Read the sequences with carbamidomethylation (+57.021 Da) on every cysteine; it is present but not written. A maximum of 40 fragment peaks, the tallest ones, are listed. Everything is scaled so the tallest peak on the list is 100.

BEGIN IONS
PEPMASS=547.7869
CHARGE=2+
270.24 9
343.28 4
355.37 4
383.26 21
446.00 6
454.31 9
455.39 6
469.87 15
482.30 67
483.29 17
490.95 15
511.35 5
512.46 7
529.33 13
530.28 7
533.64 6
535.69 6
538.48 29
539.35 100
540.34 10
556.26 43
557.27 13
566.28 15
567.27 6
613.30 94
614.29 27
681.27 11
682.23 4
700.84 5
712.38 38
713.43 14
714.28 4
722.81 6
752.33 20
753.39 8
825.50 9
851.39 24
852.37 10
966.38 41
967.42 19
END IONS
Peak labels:
  966.38 y_8
  851.39 y_7
  752.33 y_6
  967.42 y_8 13C
  566.28 y_4
  529.33 b_5
  681.27 y_5
  852.37 y_7 13C
  753.39 y_6 13C
  567.27 y_4 13C
  511.35 b_5-H2O
  343.28 b_3
  682.23 y_5 13C
Candidate: KDVADFIMR (99%)
PTMs: none
Molecular formula: C48H79N13O14S
Precursor mass error: +0.2 ppm
Share of listed intensity explained: 23%
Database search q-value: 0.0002
Protein match: Aminotransferase class I/classII large domain-containing protein (KP509_25G051100, A0A8T2RS63)
Location: 115-123
Measured neutral mass: 1093.559 Da
Stretches of unproven order: F6-R9

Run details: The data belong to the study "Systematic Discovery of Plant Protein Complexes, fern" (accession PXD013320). This one is from Ceratopteris richardii. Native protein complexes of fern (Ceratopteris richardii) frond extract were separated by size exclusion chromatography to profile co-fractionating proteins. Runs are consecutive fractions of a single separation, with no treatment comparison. Experimental condition: run type: fraction series; material: frond extract; extract: native extract, size exclusion chromatography. Digestion protease: trypsin. Recorded on Orbitrap Fusion. Fragment masses are of low resolution, good to about 0.5 m/z.